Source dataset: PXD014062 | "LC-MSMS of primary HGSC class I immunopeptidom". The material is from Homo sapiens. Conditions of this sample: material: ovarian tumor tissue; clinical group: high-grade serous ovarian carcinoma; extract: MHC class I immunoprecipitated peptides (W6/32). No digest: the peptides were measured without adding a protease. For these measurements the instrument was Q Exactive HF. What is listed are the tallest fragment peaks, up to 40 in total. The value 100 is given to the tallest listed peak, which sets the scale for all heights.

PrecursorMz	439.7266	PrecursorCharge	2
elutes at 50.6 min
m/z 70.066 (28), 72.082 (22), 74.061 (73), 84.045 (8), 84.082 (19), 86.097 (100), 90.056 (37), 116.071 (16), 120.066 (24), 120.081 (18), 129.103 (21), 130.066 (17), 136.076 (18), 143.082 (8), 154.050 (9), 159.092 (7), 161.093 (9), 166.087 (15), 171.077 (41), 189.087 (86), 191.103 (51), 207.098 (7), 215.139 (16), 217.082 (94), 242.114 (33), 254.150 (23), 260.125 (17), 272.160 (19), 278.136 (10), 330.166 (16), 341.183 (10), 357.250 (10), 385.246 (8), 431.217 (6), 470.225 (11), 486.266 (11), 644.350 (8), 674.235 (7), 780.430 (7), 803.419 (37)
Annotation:
immonium T	74.061
immonium E-H2O	84.045
immonium L/I	86.097
y1	90.056
a2	189.087
y2	191.103
int(IT)	215.139
b2	217.082
int(ITG-H2O)	254.150
y3-H2O	260.125
int(ITG)	272.160
y3	278.136
b3	330.166
int(ITGL)	385.246
b4	431.217
b5-H2O	470.225
Proposed peptide: SEITGLSTA
How sure: 99%
Chemical formula: C36H63N9O16 | Error: -0.7 ppm | Explained intensity: 59% | Bond coverage: 6 of 8 | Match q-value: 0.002 | Organism: Homo sapiens | Neutral mass: 877.439 Da | Stretches of unproven order: S1-E2, G5-L6